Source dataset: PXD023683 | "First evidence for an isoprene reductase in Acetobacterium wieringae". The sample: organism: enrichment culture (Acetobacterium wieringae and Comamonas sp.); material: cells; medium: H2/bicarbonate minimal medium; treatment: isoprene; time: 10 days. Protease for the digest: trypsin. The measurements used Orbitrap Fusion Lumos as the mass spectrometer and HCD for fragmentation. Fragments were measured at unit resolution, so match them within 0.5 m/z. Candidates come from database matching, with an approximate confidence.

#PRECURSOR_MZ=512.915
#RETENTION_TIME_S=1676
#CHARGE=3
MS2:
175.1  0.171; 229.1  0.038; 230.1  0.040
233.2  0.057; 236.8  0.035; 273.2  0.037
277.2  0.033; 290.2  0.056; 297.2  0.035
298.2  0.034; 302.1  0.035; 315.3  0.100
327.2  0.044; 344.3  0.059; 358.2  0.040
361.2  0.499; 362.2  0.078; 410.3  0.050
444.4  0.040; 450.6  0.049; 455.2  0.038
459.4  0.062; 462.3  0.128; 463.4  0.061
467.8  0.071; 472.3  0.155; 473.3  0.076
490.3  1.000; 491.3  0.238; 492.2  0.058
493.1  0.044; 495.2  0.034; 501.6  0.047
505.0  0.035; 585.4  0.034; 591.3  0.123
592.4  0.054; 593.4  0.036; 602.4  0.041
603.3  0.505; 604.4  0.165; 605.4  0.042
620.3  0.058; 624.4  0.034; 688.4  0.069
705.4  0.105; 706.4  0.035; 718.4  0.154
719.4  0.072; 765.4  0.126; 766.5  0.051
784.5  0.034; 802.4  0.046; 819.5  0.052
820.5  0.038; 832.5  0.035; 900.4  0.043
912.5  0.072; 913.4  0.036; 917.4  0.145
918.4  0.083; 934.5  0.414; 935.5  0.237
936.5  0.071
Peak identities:
- 175.1: y(1)+
- 290.2: y(2)+
- 361.2: y(3)+
- 490.3: y(4)+
- 603.3: y(5)+
- 718.4: y(6)+
- 832.5: y(7)+
- 315.3: b(3)+
- 462.3: b(4)+
- 591.3: b(5)+
- 705.4: b(6)+
- 819.5: b(7)+
- 410.3: b(7)++
- 934.5: b(8)+
- 467.8: b(8)++
- 624.4: b(11)++
- 273.2: y(2)-NH3+
- 472.3: y(4)-H2O+
- 297.2: b(3)-H2O+
- 917.4: b(8)-NH3+
- 362.2: y(3)+ isotope
- 491.3: y(4)+ isotope
- 592.4: b(5)+ isotope
- 604.4: y(5)+ isotope
- 706.4: b(6)+ isotope
- 719.4: y(6)+ isotope
- 918.4: b(8)-NH3+ isotope
- 935.5: b(8)+ isotope
Peptide: KSVFENNDLEADR (near certain, 99%)
Mods: none
Elemental formula: C64H101N19O25
Monoisotopic mass: 1535.7216 Da
Matched intensity: 73%
Neutral mass: 1535.723 Da
Order taken from the database: K1-V3